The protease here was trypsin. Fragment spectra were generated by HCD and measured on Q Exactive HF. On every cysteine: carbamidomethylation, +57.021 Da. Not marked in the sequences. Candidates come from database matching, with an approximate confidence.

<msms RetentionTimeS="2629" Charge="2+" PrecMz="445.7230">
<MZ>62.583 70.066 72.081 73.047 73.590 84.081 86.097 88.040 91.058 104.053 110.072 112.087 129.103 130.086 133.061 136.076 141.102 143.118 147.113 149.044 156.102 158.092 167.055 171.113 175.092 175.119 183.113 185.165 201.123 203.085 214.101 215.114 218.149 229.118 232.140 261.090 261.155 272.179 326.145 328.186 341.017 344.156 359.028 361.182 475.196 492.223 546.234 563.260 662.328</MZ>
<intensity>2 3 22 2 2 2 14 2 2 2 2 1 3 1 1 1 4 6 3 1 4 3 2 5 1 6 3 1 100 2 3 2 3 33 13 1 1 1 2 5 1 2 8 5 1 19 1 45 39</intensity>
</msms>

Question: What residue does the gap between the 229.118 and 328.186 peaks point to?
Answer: Subtraction gives 99.068, which matches the residue mass of valine (V) (99.068).

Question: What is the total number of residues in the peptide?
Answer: 8 residues long.

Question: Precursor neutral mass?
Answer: Taking the proton mass 1.00728 off the m/z and then multiplying by 2 gives 889.431 Da.

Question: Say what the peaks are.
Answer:
72.08  immonium V
86.10  immonium L/I
88.04  a1
104.05  immonium M
112.09  immonium R-17
143.12  int. VA-28
158.09  y1-17
171.11  int. VA
175.09  int. AM-28
175.12  y1
201.12  a2
203.09  int. AM
215.11  y2-17
229.12  b2
232.14  y2
261.09  int. ME
328.19  b3
344.16  y3-17
361.18  y3
475.20  y4-17
492.22  y4
546.23  y5-17
563.26  y5
662.33  y6

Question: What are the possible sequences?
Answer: DIVAMEGR (99%)

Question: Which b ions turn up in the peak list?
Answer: b2 and b3.

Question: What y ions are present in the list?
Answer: y1, y2, y3, y4, y5 and y6.

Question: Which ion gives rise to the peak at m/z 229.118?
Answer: The peak at m/z 229.118 is assigned to b2, which represents the first 2 residues (DI), charge 1+.

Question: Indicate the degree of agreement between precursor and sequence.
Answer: Since the calculated m/z is 445.7237, the error works out to -1.5 ppm.